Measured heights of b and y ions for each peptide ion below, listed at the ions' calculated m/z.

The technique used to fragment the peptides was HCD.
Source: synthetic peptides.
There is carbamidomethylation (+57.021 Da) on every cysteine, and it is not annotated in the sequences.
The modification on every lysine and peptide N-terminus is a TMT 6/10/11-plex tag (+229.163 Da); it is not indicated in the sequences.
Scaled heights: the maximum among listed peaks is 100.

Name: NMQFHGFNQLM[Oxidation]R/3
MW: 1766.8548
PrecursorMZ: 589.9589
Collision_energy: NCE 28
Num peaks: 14
175.119 30 y1
444.223 80 b5++
472.734 70 b6++
475.254 20 b2
509.748 40 y8++
546.268 20 b7++
563.297 50 y4
603.312 100 b3
667.319 30 b9++
677.340 20 y5
723.861 10 b10++
750.381 100 b4
824.408 10 y6
881.430 60 y7

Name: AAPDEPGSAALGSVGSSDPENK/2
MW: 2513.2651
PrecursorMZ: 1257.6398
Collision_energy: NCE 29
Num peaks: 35
301.207 9 b1
372.244 25 b2
376.276 7 y1
490.319 10 y2
584.324 33 b4
713.367 27 b5
716.414 100 y4
831.441 4 y5
867.441 2 b7
901.460 5 y17++
918.473 4 y6
954.473 4 b8
1005.505 4 y7
1025.510 7 b9
1062.526 15 y8
1072.021 8 y20++
1096.547 8 b10
1107.540 5 y21++
1161.595 5 y9
1209.631 10 b11
1248.627 23 y10
1266.653 4 b12
1305.648 13 y11
1353.685 4 b13
1418.732 7 y12
1452.753 6 b14
1489.770 6 y13
1509.775 2 b15
1560.807 3 y14
1596.807 1 b16
1647.839 1 y15
1704.860 1 y16
1798.866 32 b18
1801.913 11 y17
1930.956 6 y18

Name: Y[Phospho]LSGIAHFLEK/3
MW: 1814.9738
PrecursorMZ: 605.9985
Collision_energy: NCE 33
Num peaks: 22
376.276 29 y1
451.768 49 y5++
473.200 2 b1
487.287 15 y6++
505.318 56 y2
526.262 91 b7++
543.829 2 y7++
572.340 1 y8++
599.797 43 b8++
615.856 1 y9++
618.402 100 y3
656.339 15 b9++
672.398 2 y10++
673.316 2 b3
720.860 9 b10++
730.337 17 b4
765.471 82 y4
843.422 31 b5
902.530 9 y5
914.459 77 b6
973.567 2 y6
1051.517 2 b7

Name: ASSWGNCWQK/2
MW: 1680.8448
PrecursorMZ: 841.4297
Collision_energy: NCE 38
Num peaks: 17
301.207 57 b1
376.276 100 y1
388.239 47 b2
475.271 57 b3
504.334 53 y2
661.351 26 b4
690.414 33 y3
718.372 21 b5
832.415 50 b6
850.444 34 y4
992.446 26 b7
1021.509 31 y6
1178.525 11 b8
1207.588 12 y7
1294.620 9 y8
1306.584 11 b9
1381.652 12 y9

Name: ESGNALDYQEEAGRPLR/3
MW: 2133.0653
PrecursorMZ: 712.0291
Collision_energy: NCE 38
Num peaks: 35
175.119 76 y1
271.182 5 y4++
288.203 2 y2
299.693 6 y5++
335.211 51 y6++
359.213 28 b1
385.256 54 y3
399.733 31 y7++
446.245 10 b2
464.254 5 y8++
503.266 10 b3
528.283 6 y9++
541.357 1 y4
598.378 3 y5
609.815 100 y10++
617.309 41 b4
667.328 5 y11++
669.415 6 y6
688.346 46 b5
723.870 2 y12++
759.389 3 y13++
798.458 4 y7
801.430 11 b6
816.410 2 y14++
844.921 3 y15++
875.416 6 b14++
888.437 10 y16++
916.457 49 b7
923.942 2 b15++
927.501 3 y8
980.484 8 b16++
1055.559 1 y9
1079.521 5 b8
1207.579 1 b9
1218.623 2 y10

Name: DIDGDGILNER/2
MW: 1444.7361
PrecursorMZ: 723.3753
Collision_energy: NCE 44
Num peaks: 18
175.119 73 y1
304.162 13 y2
345.197 100 b1
418.204 9 y3
458.281 20 b2
531.289 7 y4
573.308 40 b3
630.330 11 b4
644.373 2 y5
701.394 55 y6
745.357 37 b5
802.378 53 b6
816.421 1 y7
873.442 19 y8
915.462 10 b7
988.469 3 y9
1028.546 1 b8
1101.553 5 y10

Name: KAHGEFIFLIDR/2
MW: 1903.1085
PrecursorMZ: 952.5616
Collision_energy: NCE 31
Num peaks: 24
175.119 90 y1
290.146 10 y2
403.230 4 y3
516.314 7 y4
564.832 10 b6++
587.428 42 b1
621.374 24 b7++
658.465 21 b2
663.382 9 y5
694.908 42 b8++
751.450 47 b9++
795.524 14 b3
807.992 17 b10++
865.506 35 b11++
923.535 100 y7
981.588 15 b5
1109.599 22 y9
1128.657 9 b6
1241.741 13 b7
1246.658 34 y10
1317.695 35 y11
1388.809 9 b8
1501.893 6 b9
1730.004 41 b11

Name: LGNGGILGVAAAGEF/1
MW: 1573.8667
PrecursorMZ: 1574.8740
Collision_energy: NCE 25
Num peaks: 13
514.319 17 b3
571.340 7 b4
628.362 8 b5
741.446 53 b6
854.530 71 b7
911.551 36 b8
1010.620 100 b9
1081.657 80 b10
1152.694 69 b11
1223.731 92 b12
1232.627 6 y14
1280.752 8 b13
1409.795 69 b14

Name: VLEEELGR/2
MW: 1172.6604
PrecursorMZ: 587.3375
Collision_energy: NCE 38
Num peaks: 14
175.119 55 y1
232.140 11 y2
329.239 58 b1
345.224 62 y3
442.323 31 b2
474.267 33 y4
571.365 45 b3
603.310 35 y5
700.408 61 b4
732.352 19 y6
829.450 100 b5
845.436 61 y7
942.535 20 b6
999.556 26 b7

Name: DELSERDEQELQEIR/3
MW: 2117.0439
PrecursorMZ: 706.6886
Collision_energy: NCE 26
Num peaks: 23
175.119 15 y1
288.203 59 y2
345.197 5 b1
417.246 3 y3
474.240 6 b2
480.253 4 b6++
537.767 12 b7++
545.304 2 y4
587.324 4 b3
602.288 14 b8++
666.317 2 b9++
674.356 5 b4
730.839 16 b10++
787.381 11 b11++
803.398 8 b5
822.913 10 y13++
851.410 13 b12++
887.434 9 y14++
915.489 11 y7
915.931 100 b13++
972.473 14 b14++
1044.532 3 y8
1159.559 3 y9